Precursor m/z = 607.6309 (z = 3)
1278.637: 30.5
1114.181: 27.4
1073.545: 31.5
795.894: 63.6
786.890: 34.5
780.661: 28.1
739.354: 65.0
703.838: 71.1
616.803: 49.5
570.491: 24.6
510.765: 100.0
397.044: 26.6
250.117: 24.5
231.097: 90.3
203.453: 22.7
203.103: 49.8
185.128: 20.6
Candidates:
- TELASSPDKPADDRYR (prob. 0.90)
PTMs: none
Elemental formula: C76H121N23O29
Theoretical neutral mass: 1819.8701 Da
From protein: Porin domain-containing protein (CT0893, Q8KE01)
Protein positions: 62-77
Protein's organism: Chlorobaculum tepidum
Precursor neutral mass: 1819.871 Da
Residues the ladder does not order: T1-E2, P7-D8, K9-R16
Peak annotations: 185.128 [LA internal]; 203.103 [a2]; 231.097 [b2]; 510.765 [y8^2]; 616.803 [y10^2]; 703.838 [y12^2]; 739.354 [y13^2]; 786.890 [y14-H2O^2]; 795.894 [y14^2]

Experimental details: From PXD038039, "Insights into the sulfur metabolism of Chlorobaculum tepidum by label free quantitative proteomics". Sample from Chlorobaculum tepidum TLS. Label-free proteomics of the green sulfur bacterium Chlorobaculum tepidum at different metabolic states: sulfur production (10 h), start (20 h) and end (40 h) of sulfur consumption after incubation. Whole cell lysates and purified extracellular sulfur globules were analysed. Recorded for this sample: material: extracellular sulfur globules; time: 40 hours post incubation. Enzyme used for proteolysis: trypsin. The method of fragmentation was HCD.